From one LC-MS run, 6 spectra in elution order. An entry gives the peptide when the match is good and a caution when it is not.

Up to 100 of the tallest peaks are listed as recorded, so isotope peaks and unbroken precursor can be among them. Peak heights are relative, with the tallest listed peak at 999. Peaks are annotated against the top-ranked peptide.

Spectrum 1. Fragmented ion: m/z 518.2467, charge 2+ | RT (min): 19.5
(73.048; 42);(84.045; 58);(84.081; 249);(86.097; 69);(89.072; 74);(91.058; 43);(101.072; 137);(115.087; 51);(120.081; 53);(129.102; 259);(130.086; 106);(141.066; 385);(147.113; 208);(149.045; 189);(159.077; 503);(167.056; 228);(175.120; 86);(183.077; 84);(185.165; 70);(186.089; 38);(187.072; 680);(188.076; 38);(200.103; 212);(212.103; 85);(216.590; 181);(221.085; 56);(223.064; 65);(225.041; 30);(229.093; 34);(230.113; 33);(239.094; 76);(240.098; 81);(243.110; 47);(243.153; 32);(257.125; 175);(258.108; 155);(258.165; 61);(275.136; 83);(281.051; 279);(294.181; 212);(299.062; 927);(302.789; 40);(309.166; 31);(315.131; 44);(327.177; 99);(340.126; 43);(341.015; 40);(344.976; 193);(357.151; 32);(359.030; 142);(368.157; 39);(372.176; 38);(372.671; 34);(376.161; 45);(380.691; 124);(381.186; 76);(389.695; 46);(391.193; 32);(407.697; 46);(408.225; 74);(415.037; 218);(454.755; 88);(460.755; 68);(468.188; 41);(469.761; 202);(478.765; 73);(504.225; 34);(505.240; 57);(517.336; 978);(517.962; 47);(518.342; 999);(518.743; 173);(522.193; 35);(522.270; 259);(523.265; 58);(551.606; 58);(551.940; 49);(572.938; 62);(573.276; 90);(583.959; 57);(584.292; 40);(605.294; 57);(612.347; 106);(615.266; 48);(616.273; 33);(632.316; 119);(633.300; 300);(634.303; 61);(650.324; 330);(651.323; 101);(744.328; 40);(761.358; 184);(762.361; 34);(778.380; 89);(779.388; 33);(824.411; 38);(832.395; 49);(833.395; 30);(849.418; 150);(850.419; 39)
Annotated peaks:
408.225,y(3) +KFN
522.270,y(4) +N
650.324,y(5) +Q
778.380,y(6) +Q
389.695,y(6)(2+)
849.418,y(7) +A
187.072,b(2) +AD
258.108,b(3) +A
391.193,y(3)-NH3
505.240,y(4)-NH3
633.300,y(5)-NH3
761.358,y(6)-NH3
381.186,y(6)-NH3(2+)
832.395,y(7)-NH3
240.098,b(3)-H2O
368.157,b(4)-H2O
159.077,a(2)
230.113,a(3)
315.131,DAQ internal
84.045,immonium Q-NH3
84.081,immonium K-NH3
101.072,immonium Q
120.081,immonium F
188.076,b(2) isotope
634.303,y(5)-NH3 isotope
651.323,y(5) isotope
762.361,y(6)-NH3 isotope
779.388,y(6) isotope
833.395,y(7)-NH3 isotope
850.419,y(7) isotope
Suggested sequence: ADAQQNKFN, probability 0.99

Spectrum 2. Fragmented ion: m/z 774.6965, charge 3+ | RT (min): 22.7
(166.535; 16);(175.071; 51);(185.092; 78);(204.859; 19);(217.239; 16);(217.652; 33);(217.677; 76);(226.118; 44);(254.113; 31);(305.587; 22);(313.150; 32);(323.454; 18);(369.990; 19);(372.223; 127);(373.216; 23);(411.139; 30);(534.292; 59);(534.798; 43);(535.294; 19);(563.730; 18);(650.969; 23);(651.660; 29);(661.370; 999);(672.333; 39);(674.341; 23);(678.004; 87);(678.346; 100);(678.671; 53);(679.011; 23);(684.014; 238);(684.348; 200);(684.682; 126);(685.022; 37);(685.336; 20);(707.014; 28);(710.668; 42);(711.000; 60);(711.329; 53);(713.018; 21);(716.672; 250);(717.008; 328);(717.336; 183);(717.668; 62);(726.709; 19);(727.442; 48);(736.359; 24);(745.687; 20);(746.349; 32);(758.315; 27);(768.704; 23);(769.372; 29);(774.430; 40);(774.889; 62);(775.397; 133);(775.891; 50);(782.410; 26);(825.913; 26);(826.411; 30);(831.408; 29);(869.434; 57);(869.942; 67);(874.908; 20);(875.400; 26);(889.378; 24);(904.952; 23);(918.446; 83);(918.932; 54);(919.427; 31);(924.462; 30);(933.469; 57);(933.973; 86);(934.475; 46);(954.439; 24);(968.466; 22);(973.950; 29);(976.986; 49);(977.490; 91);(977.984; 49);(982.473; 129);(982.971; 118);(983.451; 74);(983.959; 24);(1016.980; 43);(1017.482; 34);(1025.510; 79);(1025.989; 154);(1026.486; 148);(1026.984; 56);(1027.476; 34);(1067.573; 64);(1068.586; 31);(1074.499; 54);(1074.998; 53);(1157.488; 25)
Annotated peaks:
372.223,y(3) +PQK
727.442,y(6) +KNL
1067.573,y(9) +PQD
534.292,y(9)(2+)
831.408,y(14)(2+)
874.908,y(15)(2+) +S
918.446,y(16)(2+) +S
982.473,y(18)(2+) +GA
1025.989,y(19)(2+) +S
1074.499,y(20)(2+) +P
716.672,y(20)(3+)
745.687,y(21)(3+) +S
175.071,b(2) +SS
758.315,b(9)
782.410,y(14)-H3PO4(2+)
825.913,y(15)-H3PO4(2+)
869.434,y(16)-H3PO4(2+)
904.952,y(17)-H3PO4(2+)
933.469,y(18)-H3PO4(2+)
973.950,y(18)-NH3(2+)
976.986,y(19)-H3PO4(2+)
1016.980,y(19)-H2O(2+)
1025.510,y(20)-H3PO4(2+)
254.113,b(3)-H2O
983.451,b(11)-H2O
768.704,prec-H2O(3+)
313.150,PSGA internal
534.798,y(9)(2+) isotope
717.008,y(20)(3+) isotope
717.336,y(20)(3+) 2nd isotope
717.668,y(20)(3+) 3rd isotope
826.411,y(15)-H3PO4(2+) isotope
869.942,y(16)-H3PO4(2+) isotope
933.973,y(18)-H3PO4(2+) isotope
934.475,y(18)-H3PO4(2+) 2nd isotope
977.490,y(19)-H3PO4(2+) isotope
977.984,y(19)-H3PO4(2+) 2nd isotope
982.971,y(18)(2+) isotope
1017.482,y(19)-H2O(2+) isotope
1026.486,y(19)(2+) isotope
1026.984,y(19)(2+) 2nd isotope
1074.998,y(20)(2+) isotope
Suggested sequence: SSPSGASSPRSSS[Phospho]PQDKNLPQK, probability 0.60; SSPSGASSPRS[Phospho]SSPQDKNLPQK, probability 0.20; SSPSGASSPRSS[Phospho]SPQDKNLPQK, probability 0.10

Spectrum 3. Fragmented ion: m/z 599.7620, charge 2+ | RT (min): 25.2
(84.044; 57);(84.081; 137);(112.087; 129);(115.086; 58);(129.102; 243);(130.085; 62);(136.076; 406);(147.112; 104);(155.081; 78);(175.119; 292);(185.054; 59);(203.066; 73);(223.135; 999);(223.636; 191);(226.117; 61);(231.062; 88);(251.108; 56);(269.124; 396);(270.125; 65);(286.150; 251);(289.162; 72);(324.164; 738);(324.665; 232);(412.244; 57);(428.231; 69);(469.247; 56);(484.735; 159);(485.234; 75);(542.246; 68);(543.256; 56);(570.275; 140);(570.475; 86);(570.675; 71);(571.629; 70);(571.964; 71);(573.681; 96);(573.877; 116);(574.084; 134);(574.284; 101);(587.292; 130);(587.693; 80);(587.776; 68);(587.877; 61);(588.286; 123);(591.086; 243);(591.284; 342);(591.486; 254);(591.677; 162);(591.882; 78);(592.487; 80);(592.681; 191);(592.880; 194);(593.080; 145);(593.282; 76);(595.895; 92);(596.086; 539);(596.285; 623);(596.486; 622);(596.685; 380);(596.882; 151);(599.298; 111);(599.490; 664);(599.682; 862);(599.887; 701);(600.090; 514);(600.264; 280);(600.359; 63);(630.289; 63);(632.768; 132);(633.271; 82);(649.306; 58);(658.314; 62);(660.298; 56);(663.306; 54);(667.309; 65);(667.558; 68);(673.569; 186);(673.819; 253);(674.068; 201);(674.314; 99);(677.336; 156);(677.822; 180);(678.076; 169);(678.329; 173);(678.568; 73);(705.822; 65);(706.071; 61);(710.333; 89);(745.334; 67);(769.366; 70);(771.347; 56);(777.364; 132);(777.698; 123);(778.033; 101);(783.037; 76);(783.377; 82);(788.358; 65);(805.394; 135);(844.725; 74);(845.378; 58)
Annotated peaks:
147.112,y(1) +K
677.336,y(5)
805.394,y(6) +Q
484.735,y(7)(2+) +Y
542.246,y(8)(2+) +D
231.062,b(2) +DD
129.102,y(1)-H2O
130.085,y(1)-NH3
203.066,a(2)
84.044,immonium E-H2O
84.081,immonium K-NH3
112.087,immonium R-NH3
136.076,immonium Y
485.234,y(7)(2+) isotope
Suggested sequence: DDYQERMNK, probability 0.80

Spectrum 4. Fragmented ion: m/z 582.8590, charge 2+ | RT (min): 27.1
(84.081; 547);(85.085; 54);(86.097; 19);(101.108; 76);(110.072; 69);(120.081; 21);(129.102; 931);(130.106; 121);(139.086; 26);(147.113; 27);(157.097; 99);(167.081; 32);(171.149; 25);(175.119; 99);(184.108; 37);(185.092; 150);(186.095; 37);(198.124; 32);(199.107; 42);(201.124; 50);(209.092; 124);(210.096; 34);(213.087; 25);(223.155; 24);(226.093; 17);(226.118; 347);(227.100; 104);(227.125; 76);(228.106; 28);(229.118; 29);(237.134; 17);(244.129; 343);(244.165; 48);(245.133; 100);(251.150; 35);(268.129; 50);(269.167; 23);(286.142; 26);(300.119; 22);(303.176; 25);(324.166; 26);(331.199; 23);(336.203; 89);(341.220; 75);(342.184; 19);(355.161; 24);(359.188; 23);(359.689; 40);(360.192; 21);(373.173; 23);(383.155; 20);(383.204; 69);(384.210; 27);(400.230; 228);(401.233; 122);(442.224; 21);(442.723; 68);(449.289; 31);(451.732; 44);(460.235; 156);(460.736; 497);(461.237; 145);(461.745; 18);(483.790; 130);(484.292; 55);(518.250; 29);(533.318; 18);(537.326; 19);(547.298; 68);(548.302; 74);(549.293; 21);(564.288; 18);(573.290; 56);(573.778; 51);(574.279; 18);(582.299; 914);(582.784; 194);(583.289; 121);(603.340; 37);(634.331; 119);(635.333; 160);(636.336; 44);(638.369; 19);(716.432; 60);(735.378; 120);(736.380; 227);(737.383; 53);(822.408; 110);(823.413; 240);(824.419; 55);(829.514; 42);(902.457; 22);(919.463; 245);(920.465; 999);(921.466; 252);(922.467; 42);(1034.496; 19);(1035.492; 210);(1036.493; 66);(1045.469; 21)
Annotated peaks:
147.113,y(1) +K
244.165,y(2) +P
331.199,y(3) +S
603.340,y(6) +SGK
716.432,y(7) +L
829.514,y(8) +L
483.790,y(9)(2+) +H
533.318,y(10)(2+) +V
336.203,b(3) +VVH
449.289,b(4) +L
129.102,y(1)-H2O
171.149,a(2)
84.081,immonium K-NH3
86.097,immonium L/I
101.108,immonium K
110.072,immonium H
85.085,immonium K-NH3 isotope
130.106,y(1)-H2O isotope
484.292,y(9)(2+) isotope
Suggested sequence: VVHLLSGKSPK, probability 0.90

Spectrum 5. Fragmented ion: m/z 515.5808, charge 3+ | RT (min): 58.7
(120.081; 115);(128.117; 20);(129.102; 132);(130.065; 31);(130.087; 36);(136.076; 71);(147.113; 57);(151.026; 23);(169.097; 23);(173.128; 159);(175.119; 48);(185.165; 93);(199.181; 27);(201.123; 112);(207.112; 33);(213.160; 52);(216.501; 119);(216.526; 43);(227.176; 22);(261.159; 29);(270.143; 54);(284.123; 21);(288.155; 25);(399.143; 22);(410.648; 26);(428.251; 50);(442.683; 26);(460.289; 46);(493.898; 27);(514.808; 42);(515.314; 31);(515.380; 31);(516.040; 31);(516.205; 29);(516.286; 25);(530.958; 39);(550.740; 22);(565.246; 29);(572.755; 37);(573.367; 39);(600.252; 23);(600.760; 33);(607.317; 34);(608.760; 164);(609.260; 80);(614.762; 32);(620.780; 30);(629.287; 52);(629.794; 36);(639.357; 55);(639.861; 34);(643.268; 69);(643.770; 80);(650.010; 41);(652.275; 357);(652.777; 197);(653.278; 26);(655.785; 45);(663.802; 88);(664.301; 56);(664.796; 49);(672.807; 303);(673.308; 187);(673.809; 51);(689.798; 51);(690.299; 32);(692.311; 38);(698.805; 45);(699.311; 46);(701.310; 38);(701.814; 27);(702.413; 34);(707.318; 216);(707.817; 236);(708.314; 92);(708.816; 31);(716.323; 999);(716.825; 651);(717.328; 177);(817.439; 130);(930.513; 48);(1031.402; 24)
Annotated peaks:
147.113,y(1) +K
607.317,y(5)
1031.402,y(8) +E[Cation:Ca]EQ
572.755,y(9)(2+) +L
629.287,y(10)(2+) +L
672.807,y(11)(2+) +S
716.323,y(12)(2+) +S
201.123,b(2) +IS
288.155,b(3) +S
129.102,y(1)-H2O
130.087,y(1)-NH3
620.780,y(10)-NH3(2+)
663.802,y(11)-H2O(2+)
707.318,y(12)-H2O(2+)
707.817,y(12)-NH3(2+)
270.143,b(3)-H2O
173.128,a(2)
199.181,LL-CO internal
227.176,LL internal
120.081,immonium F
629.794,y(10)(2+) isotope
664.301,y(11)-H2O(2+) isotope
673.308,y(11)(2+) isotope
673.809,y(11)(2+) 2nd isotope
708.314,y(12)-NH3(2+) isotope
708.816,y(12)-NH3(2+) 2nd isotope
716.825,y(12)(2+) isotope
717.328,y(12)(2+) 2nd isotope
Suggested sequence: ISSLLEEQFQQGK + a calcium ion in place of two protons (+37.947 Da) (site open), probability 0.90

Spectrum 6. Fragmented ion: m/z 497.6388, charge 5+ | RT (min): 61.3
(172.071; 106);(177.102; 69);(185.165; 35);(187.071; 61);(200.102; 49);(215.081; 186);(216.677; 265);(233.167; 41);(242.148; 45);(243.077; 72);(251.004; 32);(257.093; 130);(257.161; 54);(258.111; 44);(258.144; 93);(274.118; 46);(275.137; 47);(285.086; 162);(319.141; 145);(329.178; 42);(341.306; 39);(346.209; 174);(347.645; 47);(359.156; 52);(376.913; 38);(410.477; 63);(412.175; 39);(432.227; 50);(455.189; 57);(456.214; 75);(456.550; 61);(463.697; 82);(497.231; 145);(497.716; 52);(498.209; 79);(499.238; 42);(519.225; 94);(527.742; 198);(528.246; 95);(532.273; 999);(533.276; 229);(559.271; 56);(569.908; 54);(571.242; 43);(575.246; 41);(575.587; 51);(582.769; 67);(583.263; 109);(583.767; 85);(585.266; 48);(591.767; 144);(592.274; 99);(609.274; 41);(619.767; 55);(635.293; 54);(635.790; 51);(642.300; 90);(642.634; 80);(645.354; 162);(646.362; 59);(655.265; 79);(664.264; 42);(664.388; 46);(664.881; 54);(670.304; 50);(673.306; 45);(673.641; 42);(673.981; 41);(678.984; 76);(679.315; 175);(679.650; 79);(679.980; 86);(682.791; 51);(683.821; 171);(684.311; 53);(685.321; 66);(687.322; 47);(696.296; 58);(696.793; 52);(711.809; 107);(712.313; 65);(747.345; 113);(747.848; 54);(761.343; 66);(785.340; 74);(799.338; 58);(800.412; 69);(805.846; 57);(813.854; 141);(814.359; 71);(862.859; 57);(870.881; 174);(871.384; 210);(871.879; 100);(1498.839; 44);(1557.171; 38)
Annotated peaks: -
Suggested sequence: not identified

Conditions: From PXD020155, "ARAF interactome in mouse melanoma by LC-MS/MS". This one is from Mus musculus. NP40 lysis; anti-ARAF immunoprecipitation with protein-A magnetic beads; on-bead trypsin/LysC digestion; C18 StageTip desalting; nanoLC on a 50 cm C18 column; Q Exactive HF-X, data-dependent top-20 HCD, label-free. Sample conditions: strain: NRAS-mutated mouse melanoma cells; material: cultured melanoma cells; medium: HAM F-12 with 10% fetal bovine serum; extract: anti-ARAF immunoprecipitation, on-bead tryptic digest. For digestion, trypsin was used. MS2 spectra: HCD, acquired on Q Exactive HF-X.